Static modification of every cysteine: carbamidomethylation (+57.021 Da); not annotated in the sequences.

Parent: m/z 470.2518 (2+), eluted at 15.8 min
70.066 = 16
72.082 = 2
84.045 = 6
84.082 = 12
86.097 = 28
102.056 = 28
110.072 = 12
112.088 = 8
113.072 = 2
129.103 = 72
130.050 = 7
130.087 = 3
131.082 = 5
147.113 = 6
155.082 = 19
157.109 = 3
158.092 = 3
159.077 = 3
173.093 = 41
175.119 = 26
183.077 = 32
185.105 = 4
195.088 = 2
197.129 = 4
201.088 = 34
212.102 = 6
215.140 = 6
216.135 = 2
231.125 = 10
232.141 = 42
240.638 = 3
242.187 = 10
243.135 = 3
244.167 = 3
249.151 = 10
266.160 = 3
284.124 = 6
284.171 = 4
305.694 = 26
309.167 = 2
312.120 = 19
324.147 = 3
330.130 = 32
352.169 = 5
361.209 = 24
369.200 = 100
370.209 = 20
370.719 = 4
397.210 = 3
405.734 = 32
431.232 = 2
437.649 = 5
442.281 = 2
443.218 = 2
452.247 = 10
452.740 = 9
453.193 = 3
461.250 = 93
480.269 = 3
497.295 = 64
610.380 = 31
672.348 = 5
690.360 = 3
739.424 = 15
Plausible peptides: {"EAEIKHGR": "tentative, 45%", "EAELKHGR": "tentative, 45%"}
The I/L forms fit the peaks equally well.
Observed mass: 938.489 Da
Matched peaks for the leading candidate: 84.045 immonium E-H2O; 84.082 immonium K-NH3; 86.097 immonium L/I; 102.056 a1; 110.072 immonium H; 112.088 immonium R-NH3; 157.109 y1-H2O; 158.092 y1-NH3; 173.093 a2; 175.119 y1; 183.077 b2-H2O; 195.088 HG internal; 201.088 b2; 215.140 EI-CO internal; 232.141 y2; 240.638 y4-NH3++; 242.187 IK internal; 243.135 EI internal; 249.151 y4++; 266.160 KH internal; 305.694 y5++; 312.120 b3-H2O; 330.130 b3; 361.209 y6-H2O++; 369.200 y3; 405.734 y7++; 443.218 b4; 461.250 parent-H2O++; 480.269 y4-NH3; 497.295 y4; 610.380 y5; 690.360 b6-H2O; 739.424 y6

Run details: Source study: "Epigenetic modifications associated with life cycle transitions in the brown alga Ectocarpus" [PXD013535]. organism=Ectocarpus siliculosus. Sample details: strain: Ec32; material: histones from isolated nuclei; extract: acid-extracted histones, SDS-PAGE gel band, protease digest. Enzyme: trypsin. Instrument used: Q Exactive HF-X. Fragmentation used: HCD.